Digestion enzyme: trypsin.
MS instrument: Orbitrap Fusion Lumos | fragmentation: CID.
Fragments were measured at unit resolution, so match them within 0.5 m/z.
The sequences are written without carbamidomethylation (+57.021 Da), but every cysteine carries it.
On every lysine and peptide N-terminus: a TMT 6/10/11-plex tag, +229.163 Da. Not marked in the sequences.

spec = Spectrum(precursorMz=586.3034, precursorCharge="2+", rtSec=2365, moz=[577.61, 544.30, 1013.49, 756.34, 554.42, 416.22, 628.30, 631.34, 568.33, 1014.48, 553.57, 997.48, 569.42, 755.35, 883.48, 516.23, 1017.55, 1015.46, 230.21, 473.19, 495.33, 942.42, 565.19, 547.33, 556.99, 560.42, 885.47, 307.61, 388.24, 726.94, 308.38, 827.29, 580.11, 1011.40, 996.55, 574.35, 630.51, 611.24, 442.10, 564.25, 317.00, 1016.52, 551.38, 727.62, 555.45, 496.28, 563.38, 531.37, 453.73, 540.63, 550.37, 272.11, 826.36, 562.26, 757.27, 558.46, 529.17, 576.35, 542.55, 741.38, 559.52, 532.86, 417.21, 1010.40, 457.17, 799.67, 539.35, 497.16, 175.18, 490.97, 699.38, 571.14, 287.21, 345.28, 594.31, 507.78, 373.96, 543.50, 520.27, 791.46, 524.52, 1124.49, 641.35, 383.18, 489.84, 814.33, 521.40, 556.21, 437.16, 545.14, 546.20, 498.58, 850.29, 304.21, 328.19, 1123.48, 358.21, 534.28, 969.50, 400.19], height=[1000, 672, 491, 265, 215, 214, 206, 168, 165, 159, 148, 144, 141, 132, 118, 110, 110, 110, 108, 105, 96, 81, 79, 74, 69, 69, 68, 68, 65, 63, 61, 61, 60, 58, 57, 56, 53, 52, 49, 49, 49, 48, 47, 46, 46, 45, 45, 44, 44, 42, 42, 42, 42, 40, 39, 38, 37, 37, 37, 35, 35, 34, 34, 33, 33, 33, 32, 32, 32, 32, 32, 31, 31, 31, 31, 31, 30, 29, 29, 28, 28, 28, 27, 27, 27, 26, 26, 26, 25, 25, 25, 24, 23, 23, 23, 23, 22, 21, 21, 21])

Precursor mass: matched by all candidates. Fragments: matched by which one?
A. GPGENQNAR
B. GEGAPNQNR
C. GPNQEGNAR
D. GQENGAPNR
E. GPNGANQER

Answer B: GEGAPNQNR. Match counts for b and y ions: 4 for A, 14 for B, 8 for C, 9 for D and 8 for E.

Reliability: secure, 99%
Peak labels:
precursor-18^2	577.61
b4	544.30
y7	756.34
b2	416.22
y5	628.30
b8	997.48
b6	755.35
b7	883.48
b3	473.19
y8	885.47
a2	388.24
y5-17	611.24
y2-17	272.11
y7 iso1	757.27
y3	417.21
y1	175.18
y6	699.38
b1	287.21
b5	641.35
b4 iso1	545.14
y3-17	400.19